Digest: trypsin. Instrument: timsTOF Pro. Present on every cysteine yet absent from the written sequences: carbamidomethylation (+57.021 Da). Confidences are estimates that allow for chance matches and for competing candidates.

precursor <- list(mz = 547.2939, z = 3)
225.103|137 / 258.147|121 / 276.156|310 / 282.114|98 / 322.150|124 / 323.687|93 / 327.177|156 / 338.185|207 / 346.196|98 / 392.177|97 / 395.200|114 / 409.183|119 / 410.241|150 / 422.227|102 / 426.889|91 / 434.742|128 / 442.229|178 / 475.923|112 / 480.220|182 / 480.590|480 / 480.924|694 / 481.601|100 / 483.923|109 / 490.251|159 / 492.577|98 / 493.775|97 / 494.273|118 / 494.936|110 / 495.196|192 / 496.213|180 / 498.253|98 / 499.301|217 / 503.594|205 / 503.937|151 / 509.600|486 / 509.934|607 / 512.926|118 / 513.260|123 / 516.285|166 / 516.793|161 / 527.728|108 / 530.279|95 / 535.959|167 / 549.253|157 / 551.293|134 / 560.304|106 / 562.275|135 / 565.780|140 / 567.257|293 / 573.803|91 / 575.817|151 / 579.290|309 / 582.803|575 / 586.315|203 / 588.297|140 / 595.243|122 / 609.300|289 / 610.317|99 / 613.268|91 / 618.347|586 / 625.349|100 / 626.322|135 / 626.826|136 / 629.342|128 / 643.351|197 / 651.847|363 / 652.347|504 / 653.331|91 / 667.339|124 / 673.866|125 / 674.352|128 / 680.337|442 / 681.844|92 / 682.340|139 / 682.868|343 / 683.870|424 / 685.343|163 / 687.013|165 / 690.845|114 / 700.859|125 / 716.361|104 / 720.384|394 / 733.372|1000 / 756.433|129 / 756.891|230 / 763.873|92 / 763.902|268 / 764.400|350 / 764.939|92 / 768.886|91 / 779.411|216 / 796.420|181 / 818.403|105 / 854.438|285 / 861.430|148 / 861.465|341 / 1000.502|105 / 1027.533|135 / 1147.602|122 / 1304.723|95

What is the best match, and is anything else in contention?
VSHGIDAVKDKVDEK
Posterior probability: 0.99
Could also be: none

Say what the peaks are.
733.37,y6
618.35,y5
680.34,b7
682.87,b13²⁺
861.47,y7
276.16,y2
609.30,b6
779.41,b8
516.29,y9²⁺
490.25,y4
575.82,b11²⁺
674.35,b13-NH3²⁺
258.15,y2-H2O
494.27,b5
625.35,b12²⁺
573.80,y10²⁺

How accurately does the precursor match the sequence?
Calculated m/z 547.2932 implies an error of +1.3 ppm.

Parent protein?
Uncharacterized protein (EDS130_LOCUS26279, A0A814XMJ7, Adineta ricciae), residues 43 to 57 (not unique: other genes encoding it, 1).